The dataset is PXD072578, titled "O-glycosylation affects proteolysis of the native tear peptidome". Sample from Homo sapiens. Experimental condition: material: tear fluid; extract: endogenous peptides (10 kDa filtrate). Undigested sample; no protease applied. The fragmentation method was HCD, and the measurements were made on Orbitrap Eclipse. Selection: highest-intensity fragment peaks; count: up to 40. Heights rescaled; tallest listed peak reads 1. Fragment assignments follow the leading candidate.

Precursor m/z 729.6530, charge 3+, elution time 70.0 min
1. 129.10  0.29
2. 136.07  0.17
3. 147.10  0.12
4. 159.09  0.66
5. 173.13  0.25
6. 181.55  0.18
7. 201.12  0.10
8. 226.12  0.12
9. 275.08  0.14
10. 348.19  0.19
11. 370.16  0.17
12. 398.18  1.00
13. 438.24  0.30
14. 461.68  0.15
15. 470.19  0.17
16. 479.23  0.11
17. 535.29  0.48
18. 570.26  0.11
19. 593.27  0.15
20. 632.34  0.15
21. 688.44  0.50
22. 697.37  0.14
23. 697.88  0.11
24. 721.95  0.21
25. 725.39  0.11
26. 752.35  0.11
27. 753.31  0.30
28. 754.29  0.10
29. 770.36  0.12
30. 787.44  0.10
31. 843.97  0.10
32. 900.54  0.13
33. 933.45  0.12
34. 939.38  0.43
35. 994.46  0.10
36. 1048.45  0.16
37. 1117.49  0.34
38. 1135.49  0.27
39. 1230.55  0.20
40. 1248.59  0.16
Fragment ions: 136.07 [imm. Y] | 159.09 [imm. W] | 173.13 [internal-TV-CO] | 201.12 [internal-TV] | 275.08 [internal-C(+57.02)N] | 348.19 [y(3)] | 461.68 [y(7)-NH3^2] | 470.19 [y(7)^2] | 479.23 [y(4)] | 570.26 [b(5)] | 593.27 [y(5)] | 752.35 [b(7)-H2O] | 753.31 [y(6)] | 770.36 [b(7)] | 939.38 [y(7)] | 1048.45 [b(9)] | 1117.49 [b(10)-H2O] | 1135.49 [b(10)] | 1230.55 [b(11)-H2O] | 1248.59 [b(11)]
Candidate: GLMMHTVYDSIWC(+57.02)NMKSN, probability 99%
Modifications: carbamidomethylation on C13
Elemental formula: C93H143N25O28S4
Mass error: -2.1 ppm
Share of listed intensity explained: 49%
Bonds covered: 9 of 17
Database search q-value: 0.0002
Precursor neutral mass: 2185.937 Da
Stretches of unproven order: G1-H5, T6-V7, Y8-D9, K16-N18